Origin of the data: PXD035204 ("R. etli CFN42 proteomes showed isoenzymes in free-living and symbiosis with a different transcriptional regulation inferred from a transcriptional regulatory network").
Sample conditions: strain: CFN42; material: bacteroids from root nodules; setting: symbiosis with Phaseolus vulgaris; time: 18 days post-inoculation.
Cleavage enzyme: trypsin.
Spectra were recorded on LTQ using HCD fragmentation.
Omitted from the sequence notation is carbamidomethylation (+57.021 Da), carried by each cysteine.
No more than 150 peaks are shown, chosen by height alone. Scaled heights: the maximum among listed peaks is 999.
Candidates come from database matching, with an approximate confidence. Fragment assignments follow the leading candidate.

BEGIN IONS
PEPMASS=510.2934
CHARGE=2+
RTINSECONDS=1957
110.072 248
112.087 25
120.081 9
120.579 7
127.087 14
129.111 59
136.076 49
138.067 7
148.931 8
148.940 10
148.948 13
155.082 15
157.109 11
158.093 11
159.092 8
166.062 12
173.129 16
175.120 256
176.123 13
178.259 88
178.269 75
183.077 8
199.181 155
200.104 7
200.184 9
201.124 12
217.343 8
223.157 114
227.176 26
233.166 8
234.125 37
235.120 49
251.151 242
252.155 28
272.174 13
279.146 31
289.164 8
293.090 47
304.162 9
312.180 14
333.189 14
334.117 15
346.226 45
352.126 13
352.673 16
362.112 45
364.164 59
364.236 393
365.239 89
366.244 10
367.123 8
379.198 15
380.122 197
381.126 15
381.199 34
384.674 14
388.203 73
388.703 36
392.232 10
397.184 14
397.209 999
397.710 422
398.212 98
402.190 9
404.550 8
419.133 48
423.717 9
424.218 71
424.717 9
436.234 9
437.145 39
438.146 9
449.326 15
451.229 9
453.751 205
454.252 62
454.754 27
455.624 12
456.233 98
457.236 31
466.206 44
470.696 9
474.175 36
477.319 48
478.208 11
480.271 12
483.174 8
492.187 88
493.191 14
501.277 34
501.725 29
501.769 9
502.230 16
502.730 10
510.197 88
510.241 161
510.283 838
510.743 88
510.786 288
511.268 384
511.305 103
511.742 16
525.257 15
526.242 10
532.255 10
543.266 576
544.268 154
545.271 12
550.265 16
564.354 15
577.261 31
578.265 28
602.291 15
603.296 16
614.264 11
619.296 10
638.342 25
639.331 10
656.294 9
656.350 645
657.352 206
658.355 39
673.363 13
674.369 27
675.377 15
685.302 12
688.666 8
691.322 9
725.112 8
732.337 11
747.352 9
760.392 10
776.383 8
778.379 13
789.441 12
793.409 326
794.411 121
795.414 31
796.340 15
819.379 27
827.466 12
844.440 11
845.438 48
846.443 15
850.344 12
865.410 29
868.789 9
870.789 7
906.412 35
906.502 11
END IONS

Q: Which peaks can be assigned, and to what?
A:
175.120 y1
312.180 y2
456.233 y4
543.266 y5
656.350 y6
793.409 y7
397.209 y7 2+
906.502 y8
453.751 y8 2+
227.176 b2
364.236 b3
477.319 b4
564.354 b5
157.109 y1-H2O
158.093 y1-NH3
381.199 y3-H2O
525.257 y5-H2O
526.242 y5-NH3
638.342 y6-H2O
776.383 y7-NH3
388.203 y7-H2O 2+
346.226 b3-H2O
199.181 a2
449.326 a4
173.129 LS-CO internal
201.124 LS internal
223.157 LH-CO internal
251.151 LH internal
110.072 H immonium
112.087 R-NH3 immonium
176.123 y1 13C
200.184 a2 13C
252.155 LH internal 13C
365.239 b3 13C
366.244 b3 13C2
388.703 y7-H2O 2+ 13C
397.710 y7 2+ 13C
398.212 y7 2+ 13C2
454.252 y8 2+ 13C
454.754 y8 2+ 13C2
457.236 y4 13C
544.268 y5 13C
545.271 y5 13C2
657.352 y6 13C
658.355 y6 13C2
794.411 y7 13C
795.414 y7 13C2

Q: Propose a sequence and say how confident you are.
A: ILHLSGSHR
Estimated probability: 99%